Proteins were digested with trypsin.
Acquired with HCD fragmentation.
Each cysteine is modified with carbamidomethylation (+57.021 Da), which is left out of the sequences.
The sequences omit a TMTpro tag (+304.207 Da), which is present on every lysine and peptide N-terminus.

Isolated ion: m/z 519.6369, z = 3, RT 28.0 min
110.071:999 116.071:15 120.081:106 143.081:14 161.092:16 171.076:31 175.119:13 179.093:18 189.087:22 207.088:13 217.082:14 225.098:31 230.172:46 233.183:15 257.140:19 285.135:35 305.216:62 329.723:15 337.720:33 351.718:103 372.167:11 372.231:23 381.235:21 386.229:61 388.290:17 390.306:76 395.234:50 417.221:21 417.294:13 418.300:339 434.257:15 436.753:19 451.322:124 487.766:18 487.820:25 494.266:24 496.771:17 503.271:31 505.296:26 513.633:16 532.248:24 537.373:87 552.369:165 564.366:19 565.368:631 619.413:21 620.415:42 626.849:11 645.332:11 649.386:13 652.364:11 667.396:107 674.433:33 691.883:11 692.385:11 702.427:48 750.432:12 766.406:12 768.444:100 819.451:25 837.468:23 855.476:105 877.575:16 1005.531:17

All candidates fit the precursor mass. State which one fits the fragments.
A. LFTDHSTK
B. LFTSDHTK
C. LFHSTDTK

C, namely LFHSTDTK. Matched b and y ions by option: 7 for A, 7 for B and 13 for C.

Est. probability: 99%
What each peak is: {"y1": 451.322, "y2": 552.369, "y3": 667.396, "y4": 768.444, "y5": 855.476, "y6^2": 496.771, "b1": 418.300, "b2": 565.368, "b3": 702.427, "b3^2": 351.718, "b4^2": 395.234, "b6": 1005.531, "b6^2": 503.271, "y3-18": 649.386, "y4-18": 750.432, "y5-18": 837.468, "y6-18^2": 487.766, "b4-18^2": 386.229, "b5-18^2": 436.753, "b6-18^2": 494.266, "a1": 390.306, "a2": 537.373, "a3": 674.433, "parent-18^3": 513.633, "int(ST-28)": 161.092, "int(ST-18)": 171.076, "int(ST)": 189.087, "int(HS-18)": 207.088, "int(TD)": 217.082, "int(HS)": 225.098, "int(FH-28)": 257.140, "int(FH)": 285.135, "int(FHS)": 372.167, "imm(H)": 110.071, "imm(F)": 120.081, "cleaved tag": 305.216}